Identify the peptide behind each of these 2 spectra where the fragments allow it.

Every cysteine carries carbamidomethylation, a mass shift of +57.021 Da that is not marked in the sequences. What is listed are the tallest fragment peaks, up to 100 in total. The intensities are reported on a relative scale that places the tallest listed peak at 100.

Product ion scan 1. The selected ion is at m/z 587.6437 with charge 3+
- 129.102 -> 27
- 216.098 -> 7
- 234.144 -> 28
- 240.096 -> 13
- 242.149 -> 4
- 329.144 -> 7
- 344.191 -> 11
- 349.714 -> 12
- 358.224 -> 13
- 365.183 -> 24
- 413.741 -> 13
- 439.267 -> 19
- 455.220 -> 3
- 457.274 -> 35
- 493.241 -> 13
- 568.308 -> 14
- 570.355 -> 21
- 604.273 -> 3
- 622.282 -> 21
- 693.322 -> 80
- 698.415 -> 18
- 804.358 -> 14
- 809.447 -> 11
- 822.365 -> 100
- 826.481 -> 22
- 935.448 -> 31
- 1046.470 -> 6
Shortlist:
1. TNKIIQQLEAEQMSK	50%
2. TNKIIQQIEAEQMSK	50%
I/L variants: identical fragment masses.
Precursor neutral mass: 1759.909 Da
Labelled peaks (first sequence):
129.102	y1-18
216.098	b2
234.144	y2
242.149	IQ internal
329.144	AEQ internal
344.191	b3
349.714	b6^2
365.183	y3
413.741	b7^2
439.267	b4-18
457.274	b4
493.241	y4
570.355	b5
604.273	y5-18
622.282	y5
693.322	y6
698.415	b6
804.358	y7-18
809.447	b7-17
822.365	y7
826.481	b7
935.448	y8
1046.470	y9-17

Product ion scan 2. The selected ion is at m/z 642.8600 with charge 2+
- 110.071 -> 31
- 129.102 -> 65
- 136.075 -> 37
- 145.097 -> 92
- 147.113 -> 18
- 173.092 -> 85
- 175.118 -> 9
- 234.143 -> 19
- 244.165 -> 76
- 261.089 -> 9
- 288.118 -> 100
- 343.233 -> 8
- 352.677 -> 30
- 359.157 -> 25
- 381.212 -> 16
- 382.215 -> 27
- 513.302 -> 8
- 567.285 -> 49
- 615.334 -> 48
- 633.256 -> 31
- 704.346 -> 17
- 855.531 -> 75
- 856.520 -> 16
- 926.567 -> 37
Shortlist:
1. TADAAGATAVIVPK	70%
2. TADAAGATAVLVPK	25%
I/L variants: identical fragment masses.
Precursor neutral mass: 1283.705 Da
Labelled peaks (first sequence):
129.102	y1-18
145.097	a2
147.113	y1
173.092	b2
244.165	y2
288.118	b3
343.233	y3
359.157	b4
855.531	y9
926.567	y10

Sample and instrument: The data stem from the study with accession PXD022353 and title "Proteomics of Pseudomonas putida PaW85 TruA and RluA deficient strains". Taxonomy: Pseudomonas putida KT2440. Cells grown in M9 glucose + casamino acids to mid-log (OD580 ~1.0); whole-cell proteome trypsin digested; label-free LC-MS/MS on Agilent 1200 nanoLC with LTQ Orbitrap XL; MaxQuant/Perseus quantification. Sample conditions: strain: PaW85 (KT2440 isogenic); material: whole cells; genotype: rluA deletion; medium: M9 glucose + casamino acids; time: mid-log phase. Digestion of the proteins employed trypsin. Acquired on LTQ Orbitrap XL.